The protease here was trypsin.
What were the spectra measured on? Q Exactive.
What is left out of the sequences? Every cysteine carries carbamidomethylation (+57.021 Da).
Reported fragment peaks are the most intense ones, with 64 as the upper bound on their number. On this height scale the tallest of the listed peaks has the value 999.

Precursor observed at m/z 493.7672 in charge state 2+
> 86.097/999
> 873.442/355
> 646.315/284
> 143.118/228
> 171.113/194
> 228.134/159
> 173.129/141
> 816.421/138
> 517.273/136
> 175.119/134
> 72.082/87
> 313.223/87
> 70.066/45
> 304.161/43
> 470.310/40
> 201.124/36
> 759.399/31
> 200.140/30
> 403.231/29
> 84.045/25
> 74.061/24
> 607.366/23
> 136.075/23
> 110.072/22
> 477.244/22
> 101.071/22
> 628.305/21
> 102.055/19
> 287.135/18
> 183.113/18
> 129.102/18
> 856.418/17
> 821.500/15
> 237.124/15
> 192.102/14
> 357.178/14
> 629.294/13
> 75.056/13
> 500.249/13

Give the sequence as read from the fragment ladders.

Precursor m/z 493.7672 at 2+ works out to 985.520 Da neutral mass.

Beginning at water plus a proton (19.018), read the y ions from the C-terminus:
y1 175.119: +156.101 = R
y2 304.161: +129.042 = E
y3 403.231: +99.070 = V
y4 517.273: +114.042 = N
y5 646.315: +129.042 = E
y6 759.399: +113.084 = L/I
y7 816.421: +57.022 = G
y8 873.442: +57.021 = G
What is left from the last y ion to MH+: 113.09 = L/I

From the N-terminus, the b series, with one proton (1.007) as its origin:
b2 171.113: +170.106 = perhaps A + V, or G + L/I (order unknown)
b3 228.134: +57.021 = G

Result: LGGIENVER, 985.519 Da (calculated). The mass differences alone cannot distinguish L from I.

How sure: 99%
Ion assignments:
175.12	y1
304.16	y2
403.23	y3
517.27	y4
646.32	y5
759.40	y6
816.42	y7
873.44	y8
171.11	b2
228.13	b3
287.14	y2-NH3
500.25	y4-NH3
628.31	y5-H2O
629.29	y5-NH3
856.42	y8-NH3
143.12	a2
200.14	a3
357.18	int. IEN
72.08	immonium V
84.05	immonium E-H2O
86.10	immonium L/I
102.06	immonium E